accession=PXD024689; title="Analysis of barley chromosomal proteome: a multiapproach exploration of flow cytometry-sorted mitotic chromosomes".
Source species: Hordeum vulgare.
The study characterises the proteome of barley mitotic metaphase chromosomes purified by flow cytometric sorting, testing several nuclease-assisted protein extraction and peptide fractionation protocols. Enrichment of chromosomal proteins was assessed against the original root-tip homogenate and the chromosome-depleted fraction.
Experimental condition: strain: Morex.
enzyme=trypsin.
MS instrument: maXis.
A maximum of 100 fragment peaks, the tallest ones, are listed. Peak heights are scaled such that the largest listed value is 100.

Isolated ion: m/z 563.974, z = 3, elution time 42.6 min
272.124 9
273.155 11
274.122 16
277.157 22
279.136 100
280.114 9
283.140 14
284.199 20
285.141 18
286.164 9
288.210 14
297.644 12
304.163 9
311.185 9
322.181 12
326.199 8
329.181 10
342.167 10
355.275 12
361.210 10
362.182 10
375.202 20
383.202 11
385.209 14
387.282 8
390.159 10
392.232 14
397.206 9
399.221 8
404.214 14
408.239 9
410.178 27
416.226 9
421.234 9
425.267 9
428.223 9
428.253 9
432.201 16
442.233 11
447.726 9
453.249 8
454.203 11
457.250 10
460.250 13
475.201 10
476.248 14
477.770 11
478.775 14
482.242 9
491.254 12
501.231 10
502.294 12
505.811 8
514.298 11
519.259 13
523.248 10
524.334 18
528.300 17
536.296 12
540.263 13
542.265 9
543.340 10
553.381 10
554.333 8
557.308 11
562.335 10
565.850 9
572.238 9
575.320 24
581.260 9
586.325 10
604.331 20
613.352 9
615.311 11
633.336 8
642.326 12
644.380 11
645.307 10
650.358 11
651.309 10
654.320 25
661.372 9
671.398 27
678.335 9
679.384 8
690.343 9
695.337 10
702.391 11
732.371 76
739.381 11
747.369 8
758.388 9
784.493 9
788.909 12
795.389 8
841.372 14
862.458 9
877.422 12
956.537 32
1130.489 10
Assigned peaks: b3 (284.199), y3 (375.202), y6++ (404.214), y7++ (447.726), y9++ (540.263), y11-H2O++ (645.307), y5 (651.309), y11++ (654.320), y12-NH3++ (695.337), y13++ (732.371), b14++ (758.388), y14++ (788.909), y7-NH3 (877.422)
Peptide: IIGVDLNASRFEEAR 99%
Chemical formula: C73H120N22O24
Monoisotopic mass: 1688.8846 Da
Matched intensity: 18%
Bond coverage: 10 of 14
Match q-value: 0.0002
Neutral mass: 1688.900 Da